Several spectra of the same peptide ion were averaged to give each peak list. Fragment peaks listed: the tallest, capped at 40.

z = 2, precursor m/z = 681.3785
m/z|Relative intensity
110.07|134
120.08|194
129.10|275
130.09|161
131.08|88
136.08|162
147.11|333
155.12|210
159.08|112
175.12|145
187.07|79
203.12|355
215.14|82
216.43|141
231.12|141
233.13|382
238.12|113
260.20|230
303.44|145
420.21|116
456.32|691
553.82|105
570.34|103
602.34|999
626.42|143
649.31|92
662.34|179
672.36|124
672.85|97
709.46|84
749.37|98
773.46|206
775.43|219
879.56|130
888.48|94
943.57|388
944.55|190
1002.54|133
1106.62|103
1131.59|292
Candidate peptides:
* GTPYGLM[Oxidation]AVPVIK (confidence 0.99)
Monoisotopic mass: 1360.7425 Da
Intensity explained: 58%
Cleavages seen: 8 of 12
Protein's organism: Escherichia coli
Assigned peaks:
* 602.34 = y11 2+
* 456.32 = y4
* 943.57 = y9
* 147.11 = y1
* 129.10 = y1-H2O
* 260.20 = y2
* 773.46 = y7
* 944.55 = y9 iso1
* 136.08 = Y immonium
* 130.09 = y1-NH3
* 626.42 = y6
* 879.56 = y9-CH4SO
* 238.12 = b3-H2O
* 159.08 = b2
* 553.82 = y10 2+
* 1106.62 = y10
* 570.34 = y11-CH4SO 2+
* 649.31 = PYGLM[Oxidation]A internal
* 131.08 = a2
* 709.46 = y7-CH4SO

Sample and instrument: Species of origin: Escherichia coli. The method of fragmentation was HCD.